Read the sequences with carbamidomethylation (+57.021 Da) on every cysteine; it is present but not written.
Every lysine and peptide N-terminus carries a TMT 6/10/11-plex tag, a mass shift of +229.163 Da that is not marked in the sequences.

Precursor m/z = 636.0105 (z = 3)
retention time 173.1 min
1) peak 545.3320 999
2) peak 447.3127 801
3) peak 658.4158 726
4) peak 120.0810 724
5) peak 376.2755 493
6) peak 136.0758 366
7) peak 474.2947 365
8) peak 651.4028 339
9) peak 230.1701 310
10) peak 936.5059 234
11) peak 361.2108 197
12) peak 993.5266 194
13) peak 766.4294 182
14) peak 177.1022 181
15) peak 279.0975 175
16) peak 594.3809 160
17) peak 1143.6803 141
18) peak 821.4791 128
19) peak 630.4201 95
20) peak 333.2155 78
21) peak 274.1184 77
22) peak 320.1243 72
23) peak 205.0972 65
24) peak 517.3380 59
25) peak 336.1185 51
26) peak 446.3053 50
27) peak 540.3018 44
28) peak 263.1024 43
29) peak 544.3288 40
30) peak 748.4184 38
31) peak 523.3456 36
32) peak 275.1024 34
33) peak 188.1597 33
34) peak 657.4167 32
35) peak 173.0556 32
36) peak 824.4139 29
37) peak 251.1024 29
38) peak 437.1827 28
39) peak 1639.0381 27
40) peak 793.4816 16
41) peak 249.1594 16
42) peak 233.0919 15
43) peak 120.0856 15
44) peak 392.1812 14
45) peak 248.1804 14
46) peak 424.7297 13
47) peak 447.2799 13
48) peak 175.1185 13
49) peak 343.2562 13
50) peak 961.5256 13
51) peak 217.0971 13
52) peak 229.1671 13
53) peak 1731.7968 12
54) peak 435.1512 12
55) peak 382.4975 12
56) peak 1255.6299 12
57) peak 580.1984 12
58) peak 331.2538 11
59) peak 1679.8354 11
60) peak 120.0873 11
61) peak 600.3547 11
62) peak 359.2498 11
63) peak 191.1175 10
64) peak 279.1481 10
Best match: MLAIYDGFDGFAK 0.99
Monoisotopic mass: 1905.0112 Da | Mass error: -0.8 ppm | Bonds covered: 12 of 12 | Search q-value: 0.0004 | Source protein: ATP-dependent 6-phosphofructokinase, platelet type (PFKP, Q01813) | Residues: 443-455 | Taxon: Homo sapiens | Observed mass: 1905.010 Da | Order not fixed by the main ion series: none
Labelled peaks:
120.0810 Imm-F
136.0758 Imm-Y
173.0556 internal DG
177.1022 internal GF-CO
205.0972 internal GF
230.1701 whole tag
251.1024 internal YD-CO
263.1024 internal FD
279.0975 internal YD
320.1243 internal DGF
333.2155 a(1)
336.1185 internal YDG
359.2498 y(1)-NH3
361.2108 b(1)
376.2755 y(1)
392.1812 internal IYD
435.1512 internal DGFD
447.3127 y(2)
474.2947 b(2)
517.3380 a(3)
545.3320 b(3)
594.3809 y(3)
630.4201 a(4)
651.4028 y(4)
658.4158 b(4)
748.4184 y(5)-H2O
766.4294 y(5)
793.4816 a(5)
821.4791 b(5)
936.5059 b(6)
993.5266 b(7)
1255.6299 b(9)

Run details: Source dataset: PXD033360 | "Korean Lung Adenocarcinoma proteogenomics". The biological source of the sample is Homo sapiens. Conditions of this sample: material: lung tissue; clinical group: never-smoker lung adenocarcinoma without EGFR or ALK alteration; extract: tryptic peptides, high-pH reversed-phase fraction, global proteome; fraction: 16. Proteins were subjected to digestion with trypsin. The instrument in this experiment was Q Exactive; ions were fragmented by HCD.